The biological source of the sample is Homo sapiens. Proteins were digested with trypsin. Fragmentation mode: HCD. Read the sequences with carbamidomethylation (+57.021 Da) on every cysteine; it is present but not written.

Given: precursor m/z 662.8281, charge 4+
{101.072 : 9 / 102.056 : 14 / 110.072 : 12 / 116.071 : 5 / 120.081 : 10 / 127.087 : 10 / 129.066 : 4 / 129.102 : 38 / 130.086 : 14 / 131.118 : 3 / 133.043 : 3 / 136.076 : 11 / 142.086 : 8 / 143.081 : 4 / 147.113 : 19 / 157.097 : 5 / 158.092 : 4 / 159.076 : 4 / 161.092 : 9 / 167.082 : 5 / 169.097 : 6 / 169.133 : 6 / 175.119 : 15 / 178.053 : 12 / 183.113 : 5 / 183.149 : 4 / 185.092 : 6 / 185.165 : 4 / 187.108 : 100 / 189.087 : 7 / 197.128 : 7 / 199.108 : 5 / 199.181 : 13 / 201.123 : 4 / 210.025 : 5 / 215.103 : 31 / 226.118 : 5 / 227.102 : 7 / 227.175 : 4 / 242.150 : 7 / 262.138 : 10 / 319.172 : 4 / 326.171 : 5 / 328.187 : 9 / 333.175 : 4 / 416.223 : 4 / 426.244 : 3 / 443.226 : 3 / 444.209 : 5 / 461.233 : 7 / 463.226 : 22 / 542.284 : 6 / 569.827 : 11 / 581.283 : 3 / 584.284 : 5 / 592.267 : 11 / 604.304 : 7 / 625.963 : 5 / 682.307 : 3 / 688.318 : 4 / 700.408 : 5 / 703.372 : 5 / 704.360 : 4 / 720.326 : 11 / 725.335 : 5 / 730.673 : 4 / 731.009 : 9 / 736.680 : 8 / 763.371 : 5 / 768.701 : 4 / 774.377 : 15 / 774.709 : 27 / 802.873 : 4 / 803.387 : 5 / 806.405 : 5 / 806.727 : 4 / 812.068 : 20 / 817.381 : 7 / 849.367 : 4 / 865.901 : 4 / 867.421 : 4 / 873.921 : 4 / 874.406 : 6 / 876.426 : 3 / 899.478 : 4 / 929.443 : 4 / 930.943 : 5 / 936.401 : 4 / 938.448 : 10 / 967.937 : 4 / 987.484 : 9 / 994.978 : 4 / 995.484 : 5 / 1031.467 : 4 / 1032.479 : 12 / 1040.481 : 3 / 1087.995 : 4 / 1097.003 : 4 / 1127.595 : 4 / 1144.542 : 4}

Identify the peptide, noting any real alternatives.
DVLLQVDDERRNAEQYKDQADK (prob. 99%)

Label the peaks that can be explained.
imm Q (101.072), imm E (102.056), y1-H2O (129.102), y1-NH3 (130.086), imm Y (136.076), y1 (147.113), a2 (187.108), b2 (215.103), y2 (262.138), b3 (328.187), y3 (333.175), y4-H2O (443.226), y4-NH3 (444.209), y4 (461.233), y14+++ (584.284), y6 (704.360), y18+++ (736.680), y19+++ (774.377), y19+++ M+1 (774.709), y20+++ (812.068), y7 (867.421), y8 (995.484), y17-H2O++ (1031.467), y17++ (1040.481)

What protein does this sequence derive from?
Myosin-9 (MYH9, P35579), residues 1846 to 1867.

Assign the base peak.
The peak at m/z 187.108 is the ion a2, which here means the first 2 residues (DV), charge 1+, minus CO.

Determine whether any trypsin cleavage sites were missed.
3, located after R10, R11 and K17.